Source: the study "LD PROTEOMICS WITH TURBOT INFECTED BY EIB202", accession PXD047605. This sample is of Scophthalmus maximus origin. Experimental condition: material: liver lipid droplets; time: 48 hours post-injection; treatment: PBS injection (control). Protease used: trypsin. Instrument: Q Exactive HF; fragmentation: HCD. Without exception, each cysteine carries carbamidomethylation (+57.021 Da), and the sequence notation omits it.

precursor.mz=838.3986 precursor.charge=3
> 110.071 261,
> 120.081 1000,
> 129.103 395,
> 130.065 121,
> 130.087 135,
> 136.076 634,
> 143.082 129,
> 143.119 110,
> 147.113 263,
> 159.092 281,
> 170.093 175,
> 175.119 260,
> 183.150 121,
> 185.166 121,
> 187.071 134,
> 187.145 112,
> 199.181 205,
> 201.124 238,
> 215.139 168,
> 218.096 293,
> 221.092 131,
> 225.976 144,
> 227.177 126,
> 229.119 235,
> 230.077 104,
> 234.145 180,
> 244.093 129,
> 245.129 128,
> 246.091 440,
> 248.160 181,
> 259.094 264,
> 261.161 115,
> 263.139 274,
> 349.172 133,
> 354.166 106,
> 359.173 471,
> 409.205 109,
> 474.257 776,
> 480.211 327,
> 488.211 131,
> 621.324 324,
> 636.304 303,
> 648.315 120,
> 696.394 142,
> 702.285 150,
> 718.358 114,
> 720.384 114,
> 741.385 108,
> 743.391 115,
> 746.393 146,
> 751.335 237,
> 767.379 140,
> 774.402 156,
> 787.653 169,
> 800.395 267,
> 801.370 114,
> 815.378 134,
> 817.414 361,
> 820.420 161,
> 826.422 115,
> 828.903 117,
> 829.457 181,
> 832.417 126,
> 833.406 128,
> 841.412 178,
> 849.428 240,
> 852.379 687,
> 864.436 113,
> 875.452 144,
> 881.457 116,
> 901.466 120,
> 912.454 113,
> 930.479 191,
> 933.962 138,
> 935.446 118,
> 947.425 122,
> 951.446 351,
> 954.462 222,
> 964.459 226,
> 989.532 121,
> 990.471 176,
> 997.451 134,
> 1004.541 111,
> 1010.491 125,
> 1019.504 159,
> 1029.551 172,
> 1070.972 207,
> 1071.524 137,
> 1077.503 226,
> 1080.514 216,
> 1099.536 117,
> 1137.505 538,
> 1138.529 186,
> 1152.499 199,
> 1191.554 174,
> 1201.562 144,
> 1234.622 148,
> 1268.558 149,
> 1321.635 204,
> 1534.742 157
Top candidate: YGLPDSLAIVSEMGEVTDGVMDSK (secure)
Mods: none; Bonds covered: 14 of 23; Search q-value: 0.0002; Order not fixed by the main ion series: Y1-G2, L3-A8, S11-E12, G14-E15, G19-V20
Peak assignments: y1-18 = 129.103 | y1-17 = 130.087 | imm. Y = 136.076 | y1 = 147.113 | b2 = 221.092 | y2 = 234.145 | y3 = 349.172 | y4 = 480.211 | y6 = 636.304 | y7 = 751.335 | b8 = 817.414 | y8 = 852.379 | b9 = 930.479 | y9 = 951.446 | b10 = 1029.551 | y11 = 1137.505 | y22-17(2+) = 1138.529 | y12 = 1268.558